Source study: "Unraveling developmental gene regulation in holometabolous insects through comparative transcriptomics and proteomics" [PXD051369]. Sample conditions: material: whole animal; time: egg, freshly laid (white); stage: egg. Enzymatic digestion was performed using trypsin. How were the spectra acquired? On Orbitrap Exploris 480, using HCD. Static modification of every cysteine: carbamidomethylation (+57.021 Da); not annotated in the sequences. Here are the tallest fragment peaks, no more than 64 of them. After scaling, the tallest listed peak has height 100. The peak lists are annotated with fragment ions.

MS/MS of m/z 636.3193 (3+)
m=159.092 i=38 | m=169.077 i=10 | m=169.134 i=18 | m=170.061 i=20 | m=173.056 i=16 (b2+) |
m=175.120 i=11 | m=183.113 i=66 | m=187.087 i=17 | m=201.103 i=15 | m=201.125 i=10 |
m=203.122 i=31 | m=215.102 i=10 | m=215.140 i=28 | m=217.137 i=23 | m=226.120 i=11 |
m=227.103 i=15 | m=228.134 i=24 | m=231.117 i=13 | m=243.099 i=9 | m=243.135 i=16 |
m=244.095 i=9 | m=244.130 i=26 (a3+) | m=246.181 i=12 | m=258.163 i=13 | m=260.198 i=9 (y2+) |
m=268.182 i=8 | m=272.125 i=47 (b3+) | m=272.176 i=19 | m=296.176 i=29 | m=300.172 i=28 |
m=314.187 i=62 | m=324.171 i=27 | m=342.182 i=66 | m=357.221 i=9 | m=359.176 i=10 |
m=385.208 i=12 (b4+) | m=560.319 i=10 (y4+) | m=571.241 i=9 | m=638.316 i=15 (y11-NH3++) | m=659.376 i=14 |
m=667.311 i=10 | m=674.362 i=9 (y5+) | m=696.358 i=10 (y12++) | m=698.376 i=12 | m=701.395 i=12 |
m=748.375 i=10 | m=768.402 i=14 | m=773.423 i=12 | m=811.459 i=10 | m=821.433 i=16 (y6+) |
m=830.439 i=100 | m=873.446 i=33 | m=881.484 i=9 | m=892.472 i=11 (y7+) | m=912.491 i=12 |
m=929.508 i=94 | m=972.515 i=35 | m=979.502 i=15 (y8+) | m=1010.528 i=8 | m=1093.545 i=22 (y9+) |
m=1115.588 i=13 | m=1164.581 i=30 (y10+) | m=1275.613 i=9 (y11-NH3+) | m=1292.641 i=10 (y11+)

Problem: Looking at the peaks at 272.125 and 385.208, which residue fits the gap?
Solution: The peaks are 113.083 apart, matching leucine or isoleucine (L/I) with residue mass 113.084.

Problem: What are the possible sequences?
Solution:
1. N[Deamidated]GVLMVQANSAFNHYLK, 0.95

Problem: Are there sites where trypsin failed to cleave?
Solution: No missed sites.

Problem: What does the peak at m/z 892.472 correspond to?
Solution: Peak m/z 892.472 -> y7+: the last 7 residues (AFNHYLK), charge 1+.

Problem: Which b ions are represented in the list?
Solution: b2, b3 and b4.

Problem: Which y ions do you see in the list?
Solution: y2, y4, y5, y6, y7, y8, y9, y10, y11 and y12.